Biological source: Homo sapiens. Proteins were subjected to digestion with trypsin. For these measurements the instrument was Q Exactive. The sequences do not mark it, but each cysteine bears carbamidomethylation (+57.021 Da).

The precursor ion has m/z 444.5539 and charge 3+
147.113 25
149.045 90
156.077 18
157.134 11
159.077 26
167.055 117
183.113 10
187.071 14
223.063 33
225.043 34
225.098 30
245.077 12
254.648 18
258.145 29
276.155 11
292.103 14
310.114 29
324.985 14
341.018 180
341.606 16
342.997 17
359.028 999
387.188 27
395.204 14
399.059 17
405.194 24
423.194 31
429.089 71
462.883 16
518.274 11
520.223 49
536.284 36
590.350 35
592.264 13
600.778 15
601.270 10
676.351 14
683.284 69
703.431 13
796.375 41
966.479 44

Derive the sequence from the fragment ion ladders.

The precursor m/z of 444.5539 at charge 3+ translates to a neutral mass of 1330.640 Da.

y series, read from the C-terminus, beginning at water plus a proton (19.018):
y1 147.113: +128.095 = K
y2 276.155: +129.042 = E
y3 405.194: +129.039 = E
y4 520.223: +115.029 = D
y5 683.284: +163.061 = Y
y6 796.375: +113.091 = L/I
y8 966.479: +170.104 = possibly A + V, or G + L/I (order not shown)
From the last y ion to the intact peptide (MH+): 365.17 = an unresolved gap

With a proton (1.007) as the starting point, the b ladder from the N-terminus reads:
b? 423.194: +422.187 = an unresolved gap
b? 536.284: +113.090 = L/I

The complement of y 966.479 lies 57.02 from b 423.194: G

From these steps alone: <gap 365.17>GLLYDEEK. Each L may be isoleucine.

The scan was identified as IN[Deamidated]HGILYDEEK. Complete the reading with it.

IN[Deamidated]H accounts for the 365.17 gap (calc. 365.170).
Total: 1330.640 Da calculated, 1330.640 Da from the precursor.

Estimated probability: 0.95
Fragment matches:
  147.113 y1+
  258.145 y2-H2O+
  276.155 y2+
  387.188 y3-H2O+
  395.204 a4+
  405.194 y3+
  423.194 b4+
  518.274 b5-H2O+
  520.223 y4+
  536.284 b5+
  600.778 y10-H2O++
  601.270 y10-NH3++
  683.284 y5+
  796.375 y6+
  966.479 y8+